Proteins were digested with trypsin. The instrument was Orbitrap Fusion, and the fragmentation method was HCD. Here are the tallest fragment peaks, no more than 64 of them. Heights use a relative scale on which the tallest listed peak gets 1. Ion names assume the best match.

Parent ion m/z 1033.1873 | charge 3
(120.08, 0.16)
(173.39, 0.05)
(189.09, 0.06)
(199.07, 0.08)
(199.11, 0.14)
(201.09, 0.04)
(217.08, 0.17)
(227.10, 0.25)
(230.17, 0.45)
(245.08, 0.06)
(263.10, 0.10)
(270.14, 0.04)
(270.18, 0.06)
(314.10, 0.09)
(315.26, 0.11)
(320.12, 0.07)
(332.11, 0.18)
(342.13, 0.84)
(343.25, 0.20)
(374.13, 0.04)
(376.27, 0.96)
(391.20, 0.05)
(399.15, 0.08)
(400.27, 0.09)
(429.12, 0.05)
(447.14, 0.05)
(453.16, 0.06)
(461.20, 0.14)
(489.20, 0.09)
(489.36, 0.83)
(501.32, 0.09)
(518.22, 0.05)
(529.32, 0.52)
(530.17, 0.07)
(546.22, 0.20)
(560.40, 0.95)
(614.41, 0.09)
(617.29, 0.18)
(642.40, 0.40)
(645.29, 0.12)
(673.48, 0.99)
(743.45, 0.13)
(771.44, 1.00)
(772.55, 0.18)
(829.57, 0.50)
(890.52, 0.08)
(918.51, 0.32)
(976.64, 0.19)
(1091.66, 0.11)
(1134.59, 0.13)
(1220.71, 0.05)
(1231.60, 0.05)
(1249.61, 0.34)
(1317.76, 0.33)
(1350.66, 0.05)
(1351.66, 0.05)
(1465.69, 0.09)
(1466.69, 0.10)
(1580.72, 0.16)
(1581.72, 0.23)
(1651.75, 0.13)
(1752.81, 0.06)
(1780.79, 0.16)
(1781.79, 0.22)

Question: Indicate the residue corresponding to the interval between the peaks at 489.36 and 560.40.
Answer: For a gap of 71.04, the match is alanine (A), with residue mass 71.04.

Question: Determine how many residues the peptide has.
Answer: 24 residues.

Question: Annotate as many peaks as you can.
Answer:
- imm F, 120.08
- int(DT-CO), 189.09
- int(DT-H2O), 199.07
- int(EP-CO), 199.11
- int(AE), 201.09
- int(DT), 217.08
- int(EP), 227.10
- intact tag, 230.17
- int(ED), 245.08
- int(FD), 263.10
- int(GVL), 270.18
- int(DTD-H2O), 314.10
- a1, 315.26
- int(DFG), 320.12
- int(DTD), 332.11
- int(PED), 342.13
- b1, 343.25
- y1, 376.27
- b2, 400.27
- int(DTDD), 447.14
- int(PEDF), 489.20
- y2, 489.36
- a3, 501.32
- b3, 529.32
- int(PEDFG), 546.22
- y3, 560.40
- a4, 614.41
- b4, 642.40
- int(PEDFGV), 645.29
- y4, 673.48
- a5, 743.45
- b5, 771.44
- y5, 772.55
- y6, 829.57
- a6, 890.52
- b6, 918.51
- y7, 976.64
- y8, 1091.66
- b8, 1134.59
- y9, 1220.71
- b9-H2O, 1231.60
- b9, 1249.61
- y10, 1317.76
- b10, 1350.66
- b10 M+1, 1351.66
- b11, 1465.69
- b11 M+1, 1466.69
- b12, 1580.72
- b12 M+1, 1581.72
- b13, 1651.75
- a14, 1752.81
- b14, 1780.79
- b14 M+1, 1781.79

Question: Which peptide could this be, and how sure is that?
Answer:
1) [TMT6plex]-LGELEFDTDTDDAEPEDFGVLALK[TMT6plex]: firm, 99%

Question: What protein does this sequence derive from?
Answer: IP21814p (CG11841-RA, B3DNL2), residues 136 to 159; it is shared, with other genes numbering 2.

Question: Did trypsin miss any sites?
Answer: Missed cleavages: none.

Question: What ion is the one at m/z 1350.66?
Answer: Peak m/z 1350.66 -> b10: the first 10 residues (LGELEFDTDT), charge 1+.

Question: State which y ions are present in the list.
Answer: y1, y2, y3, y4, y5, y6, y7, y8, y9 and y10.